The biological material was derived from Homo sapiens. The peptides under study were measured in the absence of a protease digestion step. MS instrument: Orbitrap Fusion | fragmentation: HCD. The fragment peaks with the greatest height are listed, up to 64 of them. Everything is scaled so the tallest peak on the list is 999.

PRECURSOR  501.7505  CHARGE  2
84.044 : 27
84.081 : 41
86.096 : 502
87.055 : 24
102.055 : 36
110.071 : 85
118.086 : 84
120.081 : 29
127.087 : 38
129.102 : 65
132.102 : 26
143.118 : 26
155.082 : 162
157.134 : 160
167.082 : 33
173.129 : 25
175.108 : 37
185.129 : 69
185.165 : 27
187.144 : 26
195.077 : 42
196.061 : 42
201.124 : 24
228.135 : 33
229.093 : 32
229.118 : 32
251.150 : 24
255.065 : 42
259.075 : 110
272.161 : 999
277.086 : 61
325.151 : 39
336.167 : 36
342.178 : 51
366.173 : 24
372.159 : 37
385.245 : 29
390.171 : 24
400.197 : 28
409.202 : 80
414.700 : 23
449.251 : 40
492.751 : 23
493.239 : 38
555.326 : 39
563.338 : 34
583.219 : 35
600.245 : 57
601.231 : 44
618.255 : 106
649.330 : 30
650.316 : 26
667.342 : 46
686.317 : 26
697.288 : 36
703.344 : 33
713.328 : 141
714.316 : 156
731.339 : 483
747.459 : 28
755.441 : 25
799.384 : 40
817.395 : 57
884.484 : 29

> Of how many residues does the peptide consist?
The peptide is 9 residues long.

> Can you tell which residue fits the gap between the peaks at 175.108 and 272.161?
It works out to 97.053, which fits proline (P) (residue mass 97.053).

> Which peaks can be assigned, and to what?
84.04  E-H2O immonium
86.10  L/I immonium
87.06  N immonium
102.06  a1
118.09  y1
127.09  PG-CO internal
155.08  PG internal
175.11  y2
228.14  LN internal
229.09  NN internal
259.08  b2-H2O
272.16  y3
277.09  b2
342.18  LNN internal
372.16  b3-H2O
385.25  y4
390.17  b3
493.24  p-NH3(2+)
600.25  b5-H2O
601.23  b5-NH3
618.26  b5
667.34  b6-CH4SO
703.34  a6
713.33  b6-H2O
714.32  b6-NH3
731.34  b6

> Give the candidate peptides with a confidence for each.
EM[+15.9949]LNNLPGV (99%)

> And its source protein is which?
26S proteasome non-ATPase regulatory subunit 13 (PSMD13, Q9UNM6), residues 140 to 148.